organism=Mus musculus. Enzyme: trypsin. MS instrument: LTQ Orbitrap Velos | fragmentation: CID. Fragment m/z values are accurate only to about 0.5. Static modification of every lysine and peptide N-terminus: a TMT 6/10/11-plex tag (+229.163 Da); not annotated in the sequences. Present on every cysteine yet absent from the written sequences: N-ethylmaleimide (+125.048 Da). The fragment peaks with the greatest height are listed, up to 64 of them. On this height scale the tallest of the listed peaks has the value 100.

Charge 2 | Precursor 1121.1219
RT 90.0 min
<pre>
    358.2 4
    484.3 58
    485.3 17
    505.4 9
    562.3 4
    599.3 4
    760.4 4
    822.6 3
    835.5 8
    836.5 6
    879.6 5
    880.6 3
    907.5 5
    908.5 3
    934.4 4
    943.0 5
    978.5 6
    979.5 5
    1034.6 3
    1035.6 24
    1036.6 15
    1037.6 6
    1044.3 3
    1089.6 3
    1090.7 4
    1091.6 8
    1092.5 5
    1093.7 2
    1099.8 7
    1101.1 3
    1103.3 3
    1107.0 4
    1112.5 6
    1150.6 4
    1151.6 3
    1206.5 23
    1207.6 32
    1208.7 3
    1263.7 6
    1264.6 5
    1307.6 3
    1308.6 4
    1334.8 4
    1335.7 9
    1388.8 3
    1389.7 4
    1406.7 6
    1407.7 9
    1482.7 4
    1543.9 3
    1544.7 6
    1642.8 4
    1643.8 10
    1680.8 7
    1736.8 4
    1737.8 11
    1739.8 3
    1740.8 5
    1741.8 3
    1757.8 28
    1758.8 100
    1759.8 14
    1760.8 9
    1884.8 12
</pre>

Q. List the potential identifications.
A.
1. QFGPTFALDTVHVDPVIR, 99%

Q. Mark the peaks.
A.
  484.3 y4
  599.3 y5
  835.5 y7
  934.4 y8
  1035.6 y9
  1150.6 y10
  1263.7 y11
  1334.8 y12
  1736.8 y16
  358.2 b1
  505.4 b2
  562.3 b3
  760.4 b5
  907.5 b6
  978.5 b7
  1091.6 b8
  1206.5 b9
  1307.6 b10
  1406.7 b11
  1543.9 b12
  1642.8 b13
  1757.8 b14
  1388.8 b11-18
  1389.7 b11-17
  1739.8 b14-18
  1740.8 b14-17
  485.3 y4 iso1
  908.5 b6 iso1
  1036.6 y9 iso1
  1092.5 b8 iso1
  1151.6 y10 iso1
  1264.6 y11 iso1
  1741.8 b14-17 iso1

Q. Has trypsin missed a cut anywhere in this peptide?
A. No.

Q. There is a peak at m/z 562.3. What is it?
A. m/z 562.3: b3, the first 3 residues (QFG), charge 1+.